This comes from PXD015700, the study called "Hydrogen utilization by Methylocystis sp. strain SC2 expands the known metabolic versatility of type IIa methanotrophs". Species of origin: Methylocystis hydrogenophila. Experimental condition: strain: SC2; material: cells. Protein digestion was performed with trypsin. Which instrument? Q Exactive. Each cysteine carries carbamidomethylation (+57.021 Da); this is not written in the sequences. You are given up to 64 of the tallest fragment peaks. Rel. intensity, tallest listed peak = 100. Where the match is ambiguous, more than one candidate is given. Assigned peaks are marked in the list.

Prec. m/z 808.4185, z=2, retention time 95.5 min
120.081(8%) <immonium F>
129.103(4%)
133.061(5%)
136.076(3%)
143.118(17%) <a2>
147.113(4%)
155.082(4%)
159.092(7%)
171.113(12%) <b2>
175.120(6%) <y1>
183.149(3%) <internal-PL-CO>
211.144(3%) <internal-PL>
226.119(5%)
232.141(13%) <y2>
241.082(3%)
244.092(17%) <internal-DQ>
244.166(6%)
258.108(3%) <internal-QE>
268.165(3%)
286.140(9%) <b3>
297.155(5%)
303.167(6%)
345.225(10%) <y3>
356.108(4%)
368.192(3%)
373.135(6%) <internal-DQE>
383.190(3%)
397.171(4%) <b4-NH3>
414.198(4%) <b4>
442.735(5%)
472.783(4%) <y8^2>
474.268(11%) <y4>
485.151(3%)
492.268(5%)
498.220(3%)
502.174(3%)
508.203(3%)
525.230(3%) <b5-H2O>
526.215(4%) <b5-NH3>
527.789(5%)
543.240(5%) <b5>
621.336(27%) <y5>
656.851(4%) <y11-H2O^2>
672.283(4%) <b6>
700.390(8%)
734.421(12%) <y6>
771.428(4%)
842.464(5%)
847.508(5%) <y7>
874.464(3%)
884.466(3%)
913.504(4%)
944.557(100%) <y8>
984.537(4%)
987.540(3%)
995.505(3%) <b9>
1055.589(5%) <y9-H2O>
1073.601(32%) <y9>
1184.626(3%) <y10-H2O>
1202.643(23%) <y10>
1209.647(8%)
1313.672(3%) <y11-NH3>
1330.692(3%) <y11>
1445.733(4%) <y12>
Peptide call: GLDQEEPLIFEIGR (65%) or GLDQEEPLLFEIGR (35%)
Leucine and isoleucine cannot be told apart here.